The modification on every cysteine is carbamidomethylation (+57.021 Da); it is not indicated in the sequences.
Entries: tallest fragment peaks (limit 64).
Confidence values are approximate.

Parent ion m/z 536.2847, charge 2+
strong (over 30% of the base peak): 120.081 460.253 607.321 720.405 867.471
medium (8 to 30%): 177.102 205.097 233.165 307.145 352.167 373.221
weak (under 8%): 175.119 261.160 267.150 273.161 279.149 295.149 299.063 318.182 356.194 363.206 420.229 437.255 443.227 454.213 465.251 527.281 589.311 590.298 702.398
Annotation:
y1+: 175.12
y3+: 373.22
y4+: 460.25
y5+: 607.32
y6+: 720.41
y7+: 867.47
b2+: 205.10
b3+: 352.17
b4+: 465.25
y3-NH3+: 356.19
y4-NH3+: 443.23
y5-H2O+: 589.31
y5-NH3+: 590.30
y6-H2O+: 702.40
a2+: 177.10
a4+: 437.26
parent-H2O++: 527.28
int. FL-CO: 233.17
int. FL: 261.16
imm F: 120.08
Ranking:
1. GFFLFSPTR [0.99]
Mods: none | Chemical formula: C53H74N12O12 | Monoisotopic mass: 1070.5549 Da | Mass error: -0.1 ppm | Intensity explained: 95% | Cleavages seen: 6 of 8 | Organism: Mus musculus | Measured neutral mass: 1070.555 Da | Stretches of unproven order: G1-F2, P7-T8

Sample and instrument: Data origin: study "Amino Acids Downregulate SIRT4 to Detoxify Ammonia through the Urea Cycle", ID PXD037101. The sample under study is from Mus musculus. Sample conditions: material: liver; extract: carbamyl-lysine peptide immunoenrichment. Protein cleavage by trypsin. Data were collected with HCD fragmentation on Orbitrap Fusion Lumos.